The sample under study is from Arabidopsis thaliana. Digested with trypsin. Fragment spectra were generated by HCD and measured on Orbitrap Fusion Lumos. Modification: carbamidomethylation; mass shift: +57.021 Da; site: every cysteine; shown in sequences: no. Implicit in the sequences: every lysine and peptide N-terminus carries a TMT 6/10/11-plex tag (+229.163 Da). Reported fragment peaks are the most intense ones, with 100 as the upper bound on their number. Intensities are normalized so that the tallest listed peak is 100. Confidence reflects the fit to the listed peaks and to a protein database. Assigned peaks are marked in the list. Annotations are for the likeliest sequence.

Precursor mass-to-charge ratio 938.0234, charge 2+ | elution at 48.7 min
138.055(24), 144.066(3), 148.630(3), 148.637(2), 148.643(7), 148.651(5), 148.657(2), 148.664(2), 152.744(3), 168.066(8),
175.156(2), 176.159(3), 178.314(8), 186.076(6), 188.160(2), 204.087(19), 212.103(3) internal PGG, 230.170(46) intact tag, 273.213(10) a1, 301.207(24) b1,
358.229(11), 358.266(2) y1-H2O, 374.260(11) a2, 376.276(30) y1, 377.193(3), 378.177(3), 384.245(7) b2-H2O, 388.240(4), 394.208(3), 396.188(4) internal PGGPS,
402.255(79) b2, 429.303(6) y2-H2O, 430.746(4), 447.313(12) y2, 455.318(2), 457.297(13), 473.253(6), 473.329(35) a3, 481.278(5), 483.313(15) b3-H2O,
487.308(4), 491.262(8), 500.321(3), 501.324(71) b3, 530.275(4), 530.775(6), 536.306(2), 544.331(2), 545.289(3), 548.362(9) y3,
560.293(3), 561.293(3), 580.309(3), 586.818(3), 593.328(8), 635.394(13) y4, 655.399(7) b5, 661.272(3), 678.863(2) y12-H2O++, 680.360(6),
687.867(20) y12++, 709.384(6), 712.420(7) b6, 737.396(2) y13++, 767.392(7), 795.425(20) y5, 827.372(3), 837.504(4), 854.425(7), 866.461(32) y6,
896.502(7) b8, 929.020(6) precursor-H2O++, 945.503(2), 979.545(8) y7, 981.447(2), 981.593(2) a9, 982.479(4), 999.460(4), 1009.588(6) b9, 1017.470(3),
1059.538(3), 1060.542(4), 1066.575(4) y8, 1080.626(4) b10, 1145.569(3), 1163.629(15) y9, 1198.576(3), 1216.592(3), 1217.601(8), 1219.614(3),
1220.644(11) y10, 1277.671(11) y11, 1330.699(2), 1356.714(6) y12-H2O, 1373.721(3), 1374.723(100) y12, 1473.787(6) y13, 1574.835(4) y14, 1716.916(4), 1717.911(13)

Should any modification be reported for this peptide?
No reportable modification.

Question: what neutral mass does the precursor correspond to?
Multiplying (m/z − 1.00728) by 2 gives a neutral mass of 1874.032 Da.

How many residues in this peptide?
Number of residues: 15.

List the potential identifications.
ATVPGGPSIACSTAK, near certain

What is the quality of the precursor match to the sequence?
Theory gives m/z 938.0241; the error is then -0.8 ppm.

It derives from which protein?
Asparagine synthetase [glutamine-hydrolyzing] 2 (ASN2, Q9LV77), residues 513 to 527 (other genes whose proteins hold it: 1).

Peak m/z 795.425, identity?
Ion y5 is the peak at m/z 795.425: the last 5 residues (CSTAK), charge 1+.